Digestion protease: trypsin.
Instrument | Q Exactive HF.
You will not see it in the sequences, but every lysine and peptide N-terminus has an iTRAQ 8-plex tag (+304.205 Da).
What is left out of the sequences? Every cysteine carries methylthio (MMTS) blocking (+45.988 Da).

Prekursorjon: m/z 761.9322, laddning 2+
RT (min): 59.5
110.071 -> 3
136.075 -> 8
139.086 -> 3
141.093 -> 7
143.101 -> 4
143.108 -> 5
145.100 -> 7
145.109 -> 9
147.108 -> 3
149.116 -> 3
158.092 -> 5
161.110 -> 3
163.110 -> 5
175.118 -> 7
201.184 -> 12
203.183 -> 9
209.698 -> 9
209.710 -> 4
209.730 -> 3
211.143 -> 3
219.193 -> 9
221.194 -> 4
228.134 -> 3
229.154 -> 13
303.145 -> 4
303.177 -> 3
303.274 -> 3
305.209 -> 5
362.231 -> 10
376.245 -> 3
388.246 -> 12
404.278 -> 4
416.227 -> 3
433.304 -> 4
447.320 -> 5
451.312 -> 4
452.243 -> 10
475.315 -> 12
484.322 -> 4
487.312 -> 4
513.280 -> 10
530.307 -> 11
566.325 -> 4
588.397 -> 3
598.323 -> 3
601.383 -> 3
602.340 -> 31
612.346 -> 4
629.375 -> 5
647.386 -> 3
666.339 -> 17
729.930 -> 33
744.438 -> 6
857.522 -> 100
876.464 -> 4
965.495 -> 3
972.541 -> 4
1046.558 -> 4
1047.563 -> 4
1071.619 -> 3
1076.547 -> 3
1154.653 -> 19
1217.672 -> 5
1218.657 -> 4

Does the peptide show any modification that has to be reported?
The answer is yes: oxidation on M1.

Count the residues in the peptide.
10 residues in total.

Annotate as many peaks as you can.
136.075 [imm Y] | 211.143 [y2-H2O] | 229.154 [y2] | 305.209 [whole tag] | 452.243 [b1] | 484.322 [y4] | 530.307 [PLYR internal] | 598.323 [b7²⁺] | 602.340 [b3-CH4SO] | 629.375 [PLYRV internal] | 647.386 [y5] | 666.339 [b3] | 729.930 [prec-CH4SO²⁺] | 857.522 [y7] | 972.541 [y8] | 1071.619 [y9]

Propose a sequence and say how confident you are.
M(+15.99)VDPLYRVPL (firm)

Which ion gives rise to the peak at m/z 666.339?
Ion: b3. m/z: 666.339. Corresponds to the first 3 residues (MVD), charge 1+.

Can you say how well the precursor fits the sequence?
Expected m/z 761.9339; deviation -2.2 ppm.

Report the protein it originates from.
Plastid lipid-associated protein/fibrillin conserved domain-containing protein (CFC21_060352, A0A9R1GSC0), residues 252 to 261; the same sequence is also encoded elsewhere (other genes: 1).

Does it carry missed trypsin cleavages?
Missed cleavages: 1; C-terminal to R7.